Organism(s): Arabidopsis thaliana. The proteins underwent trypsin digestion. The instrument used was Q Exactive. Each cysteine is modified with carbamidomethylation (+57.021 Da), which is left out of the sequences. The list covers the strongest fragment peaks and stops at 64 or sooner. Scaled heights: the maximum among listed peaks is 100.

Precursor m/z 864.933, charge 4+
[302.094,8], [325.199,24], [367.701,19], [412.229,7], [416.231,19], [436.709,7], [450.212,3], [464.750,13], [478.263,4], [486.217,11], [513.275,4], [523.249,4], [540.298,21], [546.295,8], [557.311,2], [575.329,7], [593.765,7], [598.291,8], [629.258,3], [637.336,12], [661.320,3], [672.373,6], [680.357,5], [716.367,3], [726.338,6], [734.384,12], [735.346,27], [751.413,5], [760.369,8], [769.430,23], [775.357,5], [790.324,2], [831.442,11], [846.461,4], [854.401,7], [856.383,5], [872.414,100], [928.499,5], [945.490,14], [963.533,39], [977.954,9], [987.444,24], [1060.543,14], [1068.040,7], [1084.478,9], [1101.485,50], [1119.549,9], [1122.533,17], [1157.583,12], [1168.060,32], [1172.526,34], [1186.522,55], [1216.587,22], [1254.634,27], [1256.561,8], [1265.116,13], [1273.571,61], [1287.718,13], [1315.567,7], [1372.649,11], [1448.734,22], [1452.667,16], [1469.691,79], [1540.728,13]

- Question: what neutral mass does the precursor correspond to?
  From (m/z − 1.00728) × 4 we get 3455.703 Da.

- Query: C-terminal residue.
  Lysine, i.e. K.

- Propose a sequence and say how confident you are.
  TNPVQPPPPPPPPSVPSTEAPVTANDPNDSQSPK
Match confidence: 0.99

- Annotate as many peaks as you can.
  y5 546.295 | y6 661.320 | y7 775.357 | y8 872.414 | y8²⁺ 436.709 | y9 987.444 | y10 1101.485 | y11 1172.526 | y12 1273.571 | y13 1372.649 | y14 1469.691 | y14²⁺ 735.346 | y15 1540.728 | y19²⁺ 977.954 | y22²⁺ 1119.549 | y23²⁺ 1168.060 | y24²⁺ 1216.587 | y25²⁺ 1265.116 | b6 637.336 | b7 734.384 | b8 831.442 | b9 928.499 | y8-H2O 854.401 | y12-NH3 1256.561 | y14-NH3 1452.667 | y14-H2O²⁺ 726.338 | b5-NH3 523.249 | b7-H2O 716.367 | PNDSQS internal 629.258

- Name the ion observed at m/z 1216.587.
  m/z 1216.587: y24²⁺, the last 24 residues (PPPSVPSTEAPVTANDPNDSQSPK), charge 2+.

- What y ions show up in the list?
  y5, y6, y7, y8, y9, y10, y11, y12, y13, y14, y15, y19, y22, y23, y24 and y25.

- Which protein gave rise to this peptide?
  Sec-independent protein translocase protein TATB, chloroplastic (TATB, Q9XH75), residues 162 to 195.

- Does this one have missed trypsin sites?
  No missed cleavages.